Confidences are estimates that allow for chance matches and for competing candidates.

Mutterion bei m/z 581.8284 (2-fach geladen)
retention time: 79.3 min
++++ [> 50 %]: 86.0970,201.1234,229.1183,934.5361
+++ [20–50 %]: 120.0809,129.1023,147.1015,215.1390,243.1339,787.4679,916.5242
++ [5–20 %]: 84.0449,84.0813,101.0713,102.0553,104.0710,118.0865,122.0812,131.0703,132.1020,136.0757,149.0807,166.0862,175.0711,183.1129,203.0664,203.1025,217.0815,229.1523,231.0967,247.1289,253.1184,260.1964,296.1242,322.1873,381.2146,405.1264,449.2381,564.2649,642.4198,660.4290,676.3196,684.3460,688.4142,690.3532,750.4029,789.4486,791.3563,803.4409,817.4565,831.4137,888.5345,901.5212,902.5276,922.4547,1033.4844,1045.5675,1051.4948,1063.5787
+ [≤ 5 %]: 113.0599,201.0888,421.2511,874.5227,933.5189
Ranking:
* VEFGTRIIEV 99%
Modified residues: none; Elemental formula: C53H87N13O16; Bond coverage: 7 of 9; Protein: Ras-related protein Rab-14 (RAB14, P61106); Location: 46-55; Species: Homo sapiens; Precursor neutral mass: 1161.642 Da
Ions assigned:
ion	m/z
E-H2O immonium	84.0449
L/I immonium	86.0970
E immonium	102.0553
y1	118.0865
F immonium	120.0809
a2	201.1234
internal-IE-CO	215.1390
b2	229.1183
internal-IE	243.1339
y2	247.1289
b6	690.3532
y7	787.4679
b7	803.4409
a8	888.5345
b8	916.5242
y8	934.5361
b9	1045.5675
y9	1063.5787

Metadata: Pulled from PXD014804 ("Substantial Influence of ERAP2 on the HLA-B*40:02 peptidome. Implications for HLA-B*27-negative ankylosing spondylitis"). Biological source: Homo sapiens. Sample conditions: strain: HMy2.C1R transfected with HLA-B*40:02; material: B lymphoblastoid cells; extract: HLA class I-bound peptides (W6/32 immunoaffinity, acid elution). Proteolytic digestion was not part of the sample preparation. Setup: Q Exactive, HCD.